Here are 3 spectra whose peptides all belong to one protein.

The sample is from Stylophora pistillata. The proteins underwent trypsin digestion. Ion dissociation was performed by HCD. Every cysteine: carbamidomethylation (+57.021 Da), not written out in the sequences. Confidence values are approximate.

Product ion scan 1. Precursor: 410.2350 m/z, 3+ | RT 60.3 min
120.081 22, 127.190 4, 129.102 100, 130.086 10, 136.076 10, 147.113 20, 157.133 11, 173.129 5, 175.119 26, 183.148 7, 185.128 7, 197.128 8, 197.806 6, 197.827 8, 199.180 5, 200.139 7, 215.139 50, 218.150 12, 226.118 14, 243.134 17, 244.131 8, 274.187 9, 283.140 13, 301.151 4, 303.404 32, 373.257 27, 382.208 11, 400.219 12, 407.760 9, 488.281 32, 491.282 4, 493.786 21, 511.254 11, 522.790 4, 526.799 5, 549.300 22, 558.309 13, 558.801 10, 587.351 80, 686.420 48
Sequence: LEGDKVVDVVR [99%]
Ion assignments: 175.119 [y1], 215.139 [a2], 243.134 [b2], 244.131 [DK internal], 274.187 [y2], 301.151 [GDK internal], 373.257 [y3], 400.219 [GDKV internal], 407.760 [y7^2], 488.281 [y4], 493.786 [y9^2], 549.300 [y10-H2O^2], 558.309 [y10^2], 587.351 [y5], 686.420 [y6]

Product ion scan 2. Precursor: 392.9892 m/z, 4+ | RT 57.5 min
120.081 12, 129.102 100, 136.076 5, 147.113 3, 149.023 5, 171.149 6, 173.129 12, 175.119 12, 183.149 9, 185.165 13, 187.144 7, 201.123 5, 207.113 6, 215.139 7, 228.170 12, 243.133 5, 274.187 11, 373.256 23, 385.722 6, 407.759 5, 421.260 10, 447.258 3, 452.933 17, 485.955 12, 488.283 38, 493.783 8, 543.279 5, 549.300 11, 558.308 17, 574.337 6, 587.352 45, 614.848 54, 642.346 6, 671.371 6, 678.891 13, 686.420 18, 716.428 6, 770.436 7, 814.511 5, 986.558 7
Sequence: IVKLEGDKVVDVVR [99%]
Ion assignments: 175.119 [y1], 185.165 [a2], 215.139 [LE-CO internal], 228.170 [VK internal], 243.133 [LE internal], 274.187 [y2], 373.256 [y3], 407.759 [y7^2], 452.933 [y12^3], 485.955 [y13^3], 488.283 [y4], 493.783 [y9^2], 549.300 [y10-H2O^2], 558.308 [y10^2], 587.352 [y5], 614.848 [y11^2], 678.891 [y12^2], 686.420 [y6], 814.511 [y7], 986.558 [y9]

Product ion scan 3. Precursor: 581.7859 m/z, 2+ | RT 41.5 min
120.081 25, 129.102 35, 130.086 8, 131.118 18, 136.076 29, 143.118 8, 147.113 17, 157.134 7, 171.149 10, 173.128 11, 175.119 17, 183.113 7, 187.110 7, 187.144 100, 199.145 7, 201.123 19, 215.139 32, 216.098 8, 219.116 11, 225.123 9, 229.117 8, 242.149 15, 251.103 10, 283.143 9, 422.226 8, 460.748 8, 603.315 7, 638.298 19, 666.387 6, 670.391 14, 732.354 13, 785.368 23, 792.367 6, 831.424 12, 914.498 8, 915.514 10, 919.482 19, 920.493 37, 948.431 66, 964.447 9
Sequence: TIYFTDTSSK [99%]
Ion assignments: 120.081 [immonium F], 129.102 [y1-H2O], 130.086 [y1-NH3], 136.076 [immonium Y], 147.113 [y1], 187.144 [a2], 215.139 [b2], 422.226 [y4], 638.298 [y6], 785.368 [y7], 948.431 [y8]

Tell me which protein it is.
Adipocyte plasma membrane-associated protein (APMAP, A0A2B4RIF1).

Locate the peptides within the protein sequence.
IVKLEGDKVVDVVR (96-109), LEGDKVVDVVR (99-109), TIYFTDTSSK (164-173).

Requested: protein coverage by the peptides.
covered=24; length=366 residues; coverage=7%